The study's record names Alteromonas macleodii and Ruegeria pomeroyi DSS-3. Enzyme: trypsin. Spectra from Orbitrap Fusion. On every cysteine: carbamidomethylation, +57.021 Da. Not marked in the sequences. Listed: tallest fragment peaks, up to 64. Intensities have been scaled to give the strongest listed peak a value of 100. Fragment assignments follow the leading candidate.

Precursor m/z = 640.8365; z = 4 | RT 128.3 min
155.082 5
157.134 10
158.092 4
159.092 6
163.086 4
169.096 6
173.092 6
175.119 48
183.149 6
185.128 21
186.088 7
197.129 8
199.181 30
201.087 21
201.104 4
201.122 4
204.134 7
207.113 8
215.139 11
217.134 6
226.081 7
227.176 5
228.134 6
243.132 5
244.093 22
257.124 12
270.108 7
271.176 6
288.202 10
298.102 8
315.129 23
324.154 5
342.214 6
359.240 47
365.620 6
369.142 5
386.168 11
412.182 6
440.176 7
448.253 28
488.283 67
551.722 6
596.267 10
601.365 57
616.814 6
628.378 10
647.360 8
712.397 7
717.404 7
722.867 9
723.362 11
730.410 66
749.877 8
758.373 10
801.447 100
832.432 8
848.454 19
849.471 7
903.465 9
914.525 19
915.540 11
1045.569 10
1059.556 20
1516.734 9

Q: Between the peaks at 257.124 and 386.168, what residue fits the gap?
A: Difference 129.044, in line with glutamate (E) (residue mass 129.043).

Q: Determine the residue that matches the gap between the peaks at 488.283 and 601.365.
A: A residue mass of 113.084, that of leucine or isoleucine (L/I), matches the observed gap of 113.082.

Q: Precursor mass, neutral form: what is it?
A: 2559.317 Da = 4 × (m/z − 1.00728).

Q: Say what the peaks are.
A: 801.45 is y7+, 488.28 is y4+, 730.41 is y6+, 601.37 is y5+, 175.12 is y1+, 359.24 is y3+, 199.18 is internal-LI-CO, 315.13 is internal-ANE, 244.09 is internal-NE, 185.13 is internal-LA, 201.09 is internal-EA, 914.53 is y8+, 257.12 is b3+, 386.17 is b4+, 215.14 is internal-EL-CO, 1045.57 is y9+, 596.27 is b7-NH3+, 758.37 is b16++, 157.13 is internal-LA-CO, 288.20 is y2+, 722.87 is b15++, 749.88 is b16-NH3++, 712.40 is y6-H2O+, 226.08 is internal-NE-H2O, 186.09 is internal-AN, 440.18 is b5-NH3+, 173.09 is internal-EA-CO, 228.13 is internal-IN, 271.18 is y2-NH3+, 342.21 is y3-NH3+, 369.14 is b4-NH3+, 227.18 is internal-LI, 243.13 is internal-EL, 158.09 is y1-NH3+

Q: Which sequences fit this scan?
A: AANEAGVGEPHLINAAMLAELEALR (0.99)

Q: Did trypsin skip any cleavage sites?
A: It has none.